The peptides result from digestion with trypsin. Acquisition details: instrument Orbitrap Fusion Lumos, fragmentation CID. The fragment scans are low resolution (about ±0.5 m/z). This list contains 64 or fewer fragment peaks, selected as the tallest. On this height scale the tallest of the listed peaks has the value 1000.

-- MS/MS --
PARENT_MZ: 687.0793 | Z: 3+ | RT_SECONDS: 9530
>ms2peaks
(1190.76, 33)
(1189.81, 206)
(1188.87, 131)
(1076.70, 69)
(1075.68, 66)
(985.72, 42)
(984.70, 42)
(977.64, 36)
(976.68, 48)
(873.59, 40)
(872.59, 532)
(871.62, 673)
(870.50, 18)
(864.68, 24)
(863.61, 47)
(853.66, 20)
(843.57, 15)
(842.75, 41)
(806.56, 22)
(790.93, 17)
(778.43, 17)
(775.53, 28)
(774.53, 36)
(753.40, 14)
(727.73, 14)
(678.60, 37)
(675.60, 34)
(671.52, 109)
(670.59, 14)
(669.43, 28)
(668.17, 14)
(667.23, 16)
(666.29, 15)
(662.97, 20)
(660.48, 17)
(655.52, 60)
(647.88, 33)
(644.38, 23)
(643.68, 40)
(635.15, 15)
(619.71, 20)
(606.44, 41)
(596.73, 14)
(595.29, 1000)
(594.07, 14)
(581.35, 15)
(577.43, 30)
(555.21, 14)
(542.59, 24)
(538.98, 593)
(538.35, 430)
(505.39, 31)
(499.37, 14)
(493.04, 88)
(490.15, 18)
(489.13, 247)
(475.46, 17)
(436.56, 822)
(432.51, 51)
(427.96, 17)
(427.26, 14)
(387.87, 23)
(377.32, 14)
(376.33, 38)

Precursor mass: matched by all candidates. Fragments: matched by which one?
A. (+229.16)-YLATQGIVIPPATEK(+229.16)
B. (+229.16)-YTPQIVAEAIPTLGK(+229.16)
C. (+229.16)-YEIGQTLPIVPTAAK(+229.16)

A - (+229.16)-YLATQGIVIPPATEK(+229.16).

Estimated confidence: very high, 99%
Assigned peaks:
- 376.33: y1
- 377.32: y1 M+1
- 387.87: y5++
- 436.56: y6++
- 489.13: b7++
- 493.04: y7++
- 505.39: y2
- 538.35: b8++
- 542.59: y8++
- 577.43: b3
- 595.29: b9++
- 606.44: y3
- 643.68: b10++
- 678.60: b4
- 774.53: y5
- 806.56: b5
- 842.75: b14++
- 863.61: b6
- 864.68: b6 M+1
- 871.62: y6
- 976.68: b7
- 977.64: b7 M+1
- 984.70: y7
- 1075.68: b8
- 1188.87: b9